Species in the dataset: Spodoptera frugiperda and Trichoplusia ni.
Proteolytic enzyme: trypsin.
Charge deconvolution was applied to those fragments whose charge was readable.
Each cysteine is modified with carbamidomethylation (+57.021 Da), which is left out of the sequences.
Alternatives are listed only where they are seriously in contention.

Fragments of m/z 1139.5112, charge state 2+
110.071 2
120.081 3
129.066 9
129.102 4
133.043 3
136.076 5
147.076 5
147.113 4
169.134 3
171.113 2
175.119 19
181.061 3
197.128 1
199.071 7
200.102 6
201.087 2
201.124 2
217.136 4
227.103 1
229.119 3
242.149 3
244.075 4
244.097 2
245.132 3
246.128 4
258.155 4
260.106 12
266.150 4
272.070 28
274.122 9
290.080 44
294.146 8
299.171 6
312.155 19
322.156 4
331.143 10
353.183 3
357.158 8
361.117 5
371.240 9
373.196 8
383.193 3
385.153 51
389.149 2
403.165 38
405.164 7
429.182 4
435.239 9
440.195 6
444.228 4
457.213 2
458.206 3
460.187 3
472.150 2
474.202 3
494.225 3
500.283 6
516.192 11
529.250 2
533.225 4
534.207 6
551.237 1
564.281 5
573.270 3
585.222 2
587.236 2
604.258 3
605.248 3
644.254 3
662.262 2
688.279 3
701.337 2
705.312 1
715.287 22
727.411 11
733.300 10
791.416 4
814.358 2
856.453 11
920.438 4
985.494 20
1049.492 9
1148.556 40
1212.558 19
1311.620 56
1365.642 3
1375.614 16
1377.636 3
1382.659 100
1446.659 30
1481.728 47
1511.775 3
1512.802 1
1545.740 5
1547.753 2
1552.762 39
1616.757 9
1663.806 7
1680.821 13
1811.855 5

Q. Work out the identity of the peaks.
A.
175.119	y1+ +R
322.156	y2+ +M[+15.9949]
435.239	y3+ +L
564.281	y4+ +E
791.416	y6+ +NL
1049.492	y8+ +EE
1212.558	y9+ +Y
1375.614	y10+ +Y
1446.659	y11+ +A
1545.740	y12+ +V
1616.757	y13+ +A
290.080	b2+ +EC
403.165	b3+ +L
534.207	b4+ +M
662.262	b5+ +Q
733.300	b6+ +A
258.155	y2-CH4SO+
371.240	y3-CH4SO+
500.283	y4-CH4SO+
727.411	y6-CH4SO+
856.453	y7-CH4SO+
985.494	y8-CH4SO+
1148.556	y9-CH4SO+
1311.620	y10-CH4SO+
1382.659	y11-CH4SO+
1481.728	y12-CH4SO+
1552.762	y13-CH4SO+
1680.821	y14-CH4SO+
1811.855	y15-CH4SO+
272.070	b2-H2O+
385.153	b3-H2O+
516.192	b4-H2O+
644.254	b5-H2O+
715.287	b6-H2O+
814.358	b7-H2O+
242.149	AVA internal
299.171	QAV internal
331.143	MQA internal
405.164	CLM internal
444.228	LMQA internal
533.225	CLMQ internal
585.222	YYEE internal
133.043	immonium C(cam)
136.076	immonium Y

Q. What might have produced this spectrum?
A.
1) ECLMQAVAYYEENLELM[+15.9949]R - very high

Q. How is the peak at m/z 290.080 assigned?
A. Ion b2+ is the peak at m/z 290.080: the first 2 residues (EC), charge 1+.